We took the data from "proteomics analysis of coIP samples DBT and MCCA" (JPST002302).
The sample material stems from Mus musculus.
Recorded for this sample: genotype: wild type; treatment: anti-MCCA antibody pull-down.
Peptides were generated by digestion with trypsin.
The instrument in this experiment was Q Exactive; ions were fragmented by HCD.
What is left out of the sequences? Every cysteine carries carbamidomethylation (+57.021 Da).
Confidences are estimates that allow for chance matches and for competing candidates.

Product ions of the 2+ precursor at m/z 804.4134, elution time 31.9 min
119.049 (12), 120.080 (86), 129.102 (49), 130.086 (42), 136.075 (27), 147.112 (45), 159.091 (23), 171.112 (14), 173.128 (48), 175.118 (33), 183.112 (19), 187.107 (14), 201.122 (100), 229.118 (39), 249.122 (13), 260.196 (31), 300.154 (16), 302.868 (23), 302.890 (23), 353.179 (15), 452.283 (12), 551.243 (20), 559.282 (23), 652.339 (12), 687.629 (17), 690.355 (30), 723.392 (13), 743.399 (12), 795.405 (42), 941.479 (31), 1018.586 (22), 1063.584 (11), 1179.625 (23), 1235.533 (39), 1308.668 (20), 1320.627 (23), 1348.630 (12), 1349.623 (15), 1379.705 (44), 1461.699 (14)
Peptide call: EVAEDELVAAEGLLK with a sodium ion in place of a proton (+21.982 Da); the site is not settled
Estimated confidence: good
Protein match: Laminin subunit alpha-2 (Lama2, Q60675) | Species: Mus musculus | Precursor neutral mass: 1606.812 Da
Assignments: {"y1-H2O": 129.102, "y1-NH3": 130.086, "y1": 147.112, "int. VA": 171.112, "a2": 201.122, "b2": 229.118, "y2": 260.196, "b3": 300.154, "y13 2+": 690.355, "y7": 723.392, "parent-H2O 2+": 795.405, "y11": 1179.625, "b12": 1235.533, "y12": 1308.668, "a13": 1320.627, "b13": 1348.630, "b13 iso1": 1349.623, "y13": 1379.705, "b14": 1461.699}